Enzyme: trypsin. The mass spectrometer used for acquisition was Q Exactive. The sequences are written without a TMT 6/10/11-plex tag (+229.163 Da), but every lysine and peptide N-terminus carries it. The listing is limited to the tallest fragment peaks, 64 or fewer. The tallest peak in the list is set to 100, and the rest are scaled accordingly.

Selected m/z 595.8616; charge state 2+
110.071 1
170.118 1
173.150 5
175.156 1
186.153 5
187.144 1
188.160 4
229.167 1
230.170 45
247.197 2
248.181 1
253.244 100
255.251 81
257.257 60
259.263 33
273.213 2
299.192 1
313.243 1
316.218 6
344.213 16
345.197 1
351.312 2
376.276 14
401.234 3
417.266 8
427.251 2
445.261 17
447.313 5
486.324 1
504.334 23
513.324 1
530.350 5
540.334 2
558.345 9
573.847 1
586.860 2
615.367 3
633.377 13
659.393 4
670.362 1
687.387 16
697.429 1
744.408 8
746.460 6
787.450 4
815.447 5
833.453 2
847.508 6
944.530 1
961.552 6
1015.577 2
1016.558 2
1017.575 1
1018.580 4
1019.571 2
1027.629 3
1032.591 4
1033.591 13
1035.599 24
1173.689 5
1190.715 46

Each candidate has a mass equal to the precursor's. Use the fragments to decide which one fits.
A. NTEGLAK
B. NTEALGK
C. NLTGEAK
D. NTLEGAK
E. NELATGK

Answer: D
Series b and y, matched ions: 8 for A, 6 for B, 9 for C, 12 for D and 4 for E.

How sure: 99%
Peak annotations: {"tag ion": 230.170, "a1": 316.218, "b1": 344.213, "y1": 376.276, "a2": 417.266, "b2-H2O": 427.251, "b2": 445.261, "y2": 447.313, "y3-H2O": 486.324, "y3": 504.334, "a3": 530.350, "b3-H2O": 540.334, "b3": 558.345, "p-H2O++": 586.860, "y4-H2O": 615.367, "y4": 633.377, "a4": 659.393, "b4-NH3": 670.362, "b4": 687.387, "b5": 744.408, "y5": 746.460, "a6": 787.450, "b6": 815.447, "y6": 847.508, "p": 1190.715}